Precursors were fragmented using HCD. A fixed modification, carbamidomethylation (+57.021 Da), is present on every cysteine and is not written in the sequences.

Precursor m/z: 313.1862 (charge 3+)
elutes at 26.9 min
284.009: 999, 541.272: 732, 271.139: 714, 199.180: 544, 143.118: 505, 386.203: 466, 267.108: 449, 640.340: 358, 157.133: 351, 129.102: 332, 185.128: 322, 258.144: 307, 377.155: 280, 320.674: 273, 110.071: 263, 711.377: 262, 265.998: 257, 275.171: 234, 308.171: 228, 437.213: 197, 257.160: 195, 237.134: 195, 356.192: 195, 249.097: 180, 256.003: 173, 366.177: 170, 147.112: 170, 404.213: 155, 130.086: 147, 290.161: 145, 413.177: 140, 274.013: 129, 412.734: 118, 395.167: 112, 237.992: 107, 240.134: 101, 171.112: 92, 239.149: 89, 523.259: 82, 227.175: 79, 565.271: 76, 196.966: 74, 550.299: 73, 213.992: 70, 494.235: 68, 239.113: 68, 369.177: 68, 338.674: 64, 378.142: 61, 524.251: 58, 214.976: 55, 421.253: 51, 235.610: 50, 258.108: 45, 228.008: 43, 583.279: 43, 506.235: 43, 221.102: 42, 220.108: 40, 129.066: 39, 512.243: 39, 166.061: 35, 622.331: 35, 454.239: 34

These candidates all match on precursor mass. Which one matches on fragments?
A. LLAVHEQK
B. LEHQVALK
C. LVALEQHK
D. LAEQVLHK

Answer: A

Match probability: 0.99
Peak assignments: 110.071 (Imm-H); 129.102 (y1-H2O); 130.086 (y1-NH3); 143.118 (int AV-CO); 147.112 (y1); 157.133 (int LA-CO); 171.112 (int AV); 185.128 (int LA); 199.180 (a2); 227.175 (b2); 237.134 (int VH); 239.113 (int HE-CO); 249.097 (int HE-H2O); 257.160 (y2-H2O); 258.108 (int EQ); 258.144 (y2-NH3); 267.108 (int HE); 271.139 (y4++); 275.171 (y2); 308.171 (int AVH); 320.674 (y5++); 356.192 (y6++); 366.177 (int VHE); 377.155 (int HEQ-H2O); 386.203 (y3-H2O); 395.167 (int HEQ); 404.213 (y3); 412.734 (y7++); 421.253 (int LAVH); 437.213 (int AVHE); 494.235 (int VHEQ); 523.259 (y4-H2O); 524.251 (y4-NH3); 541.272 (y4); 622.331 (y5-H2O); 640.340 (y5); 711.377 (y6)